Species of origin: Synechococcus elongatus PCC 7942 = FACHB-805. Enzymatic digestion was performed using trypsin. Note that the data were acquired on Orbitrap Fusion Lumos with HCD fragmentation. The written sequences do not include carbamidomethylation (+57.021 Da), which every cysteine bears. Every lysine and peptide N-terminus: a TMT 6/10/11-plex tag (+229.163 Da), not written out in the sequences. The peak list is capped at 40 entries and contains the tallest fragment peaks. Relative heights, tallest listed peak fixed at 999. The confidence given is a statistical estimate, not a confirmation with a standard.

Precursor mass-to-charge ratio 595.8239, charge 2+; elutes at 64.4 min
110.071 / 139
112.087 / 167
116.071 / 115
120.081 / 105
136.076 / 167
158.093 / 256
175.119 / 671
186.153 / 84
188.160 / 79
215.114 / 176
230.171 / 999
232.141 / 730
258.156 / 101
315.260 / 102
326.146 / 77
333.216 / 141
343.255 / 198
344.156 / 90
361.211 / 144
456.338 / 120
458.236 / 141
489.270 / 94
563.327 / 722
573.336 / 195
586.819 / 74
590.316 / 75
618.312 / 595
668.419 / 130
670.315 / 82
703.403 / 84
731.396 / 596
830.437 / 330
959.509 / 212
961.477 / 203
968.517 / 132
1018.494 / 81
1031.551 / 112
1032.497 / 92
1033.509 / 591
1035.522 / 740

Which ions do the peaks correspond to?
175.12: y1
232.14: y2
573.34: y5
361.21: b1
489.27: b3
618.31: b4
731.40: b5
959.51: b7
158.09: y1-NH3
215.11: y2-NH3
344.16: y3-NH3
333.22: a1
590.32: a4
703.40: a5
586.82: parent-H2O(2+)
112.09: immonium R-NH3
230.17: cleaved tag

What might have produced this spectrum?
MGAELVEGR
Match confidence: very high
Other candidates: none

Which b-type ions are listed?
b1, b3, b4, b5 and b7.

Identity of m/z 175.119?
At m/z 175.119 the ion is y1, which denotes the last residue (R), charge 1+.

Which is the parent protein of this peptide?
Circularly permuted ATP-grasp type 2 domain-containing protein (Synpcc7942_1032, Q31PF7), residues 245 to 253; number of other genes with the same peptide: 1.